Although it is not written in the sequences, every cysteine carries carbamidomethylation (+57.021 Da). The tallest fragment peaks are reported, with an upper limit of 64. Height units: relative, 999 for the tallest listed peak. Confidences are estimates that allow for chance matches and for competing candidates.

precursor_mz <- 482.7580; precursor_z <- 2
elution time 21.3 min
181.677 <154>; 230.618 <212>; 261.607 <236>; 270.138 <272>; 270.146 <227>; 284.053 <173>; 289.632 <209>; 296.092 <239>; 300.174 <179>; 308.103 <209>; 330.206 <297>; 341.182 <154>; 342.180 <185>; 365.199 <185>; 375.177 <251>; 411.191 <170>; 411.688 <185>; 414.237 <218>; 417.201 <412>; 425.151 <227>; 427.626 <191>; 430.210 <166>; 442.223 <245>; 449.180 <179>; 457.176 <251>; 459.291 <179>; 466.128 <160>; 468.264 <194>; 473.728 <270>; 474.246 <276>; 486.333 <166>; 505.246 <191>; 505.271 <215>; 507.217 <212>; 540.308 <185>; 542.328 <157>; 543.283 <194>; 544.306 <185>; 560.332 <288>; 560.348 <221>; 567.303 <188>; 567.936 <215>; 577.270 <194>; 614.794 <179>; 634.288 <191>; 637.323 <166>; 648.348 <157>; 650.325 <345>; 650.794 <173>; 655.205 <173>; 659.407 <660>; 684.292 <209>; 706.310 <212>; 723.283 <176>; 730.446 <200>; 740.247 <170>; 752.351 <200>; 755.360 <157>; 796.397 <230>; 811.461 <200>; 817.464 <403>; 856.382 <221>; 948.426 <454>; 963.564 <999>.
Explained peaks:
459.29	y5
560.35	y6
659.41	y7
330.21	y7(2+)
730.45	y8
817.46	y9
577.27	b6
542.33	y6-H2O
341.18	b4-CH4SO
474.25	parent-NH3(2+)
Sequences that fit: {"M(+15.99)SAVTAIAGK": 0.99}
Molecular formula: C40H73N11O14S
Theoretical neutral mass: 963.5059 Da
Precursor mass error: -4.6 ppm
Explained intensity: 18%
Bond coverage: 6 of 9
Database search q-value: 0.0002
Protein's organism: Caulobacter vibrioides

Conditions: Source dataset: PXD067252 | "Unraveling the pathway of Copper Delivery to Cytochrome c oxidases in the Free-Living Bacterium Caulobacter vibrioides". organism=Caulobacter vibrioides NA1000. The sample: strain: NA1000; material: whole cells. Cleaved with trypsin. Data were collected on timsTOF Pro.